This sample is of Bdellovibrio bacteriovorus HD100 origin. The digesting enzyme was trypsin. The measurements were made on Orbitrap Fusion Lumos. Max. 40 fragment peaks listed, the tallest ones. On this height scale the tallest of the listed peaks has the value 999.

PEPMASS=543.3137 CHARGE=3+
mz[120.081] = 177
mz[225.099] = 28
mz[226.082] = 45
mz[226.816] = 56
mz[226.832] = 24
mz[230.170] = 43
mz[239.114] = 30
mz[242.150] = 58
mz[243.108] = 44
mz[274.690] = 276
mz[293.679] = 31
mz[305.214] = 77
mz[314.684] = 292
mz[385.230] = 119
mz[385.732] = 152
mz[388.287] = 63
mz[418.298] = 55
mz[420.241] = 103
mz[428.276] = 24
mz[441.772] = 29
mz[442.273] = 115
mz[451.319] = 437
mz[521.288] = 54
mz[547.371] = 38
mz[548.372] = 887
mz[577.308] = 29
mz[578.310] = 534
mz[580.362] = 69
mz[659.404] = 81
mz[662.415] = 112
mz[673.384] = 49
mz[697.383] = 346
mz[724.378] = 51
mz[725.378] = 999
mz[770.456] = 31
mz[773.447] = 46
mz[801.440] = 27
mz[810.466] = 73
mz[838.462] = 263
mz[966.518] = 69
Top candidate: (tmtpro)-DTGFLQNPK(tmtpro) (very strong)
Molecular formula: C61[13C]14H120N14[15N]4O21 | Theoretical neutral mass: 1626.9227 Da | Protein's organism: Bdellovibrio bacteriovorus | Observed mass: 1626.919 Da | Stretches of unproven order: none
Marked peaks: [(120.081, "F immonium"), (242.150, "internal-LQ"), (243.108, "internal-QN"), (274.690, "y2++"), (305.214, "cleaved tag"), (420.241, "b1"), (451.319, "y1"), (521.288, "b2"), (548.372, "y2"), (578.310, "b3"), (662.415, "y3"), (697.383, "a4"), (725.378, "b4"), (773.447, "y4-NH3"), (810.466, "a5"), (838.462, "b5"), (966.518, "b6")]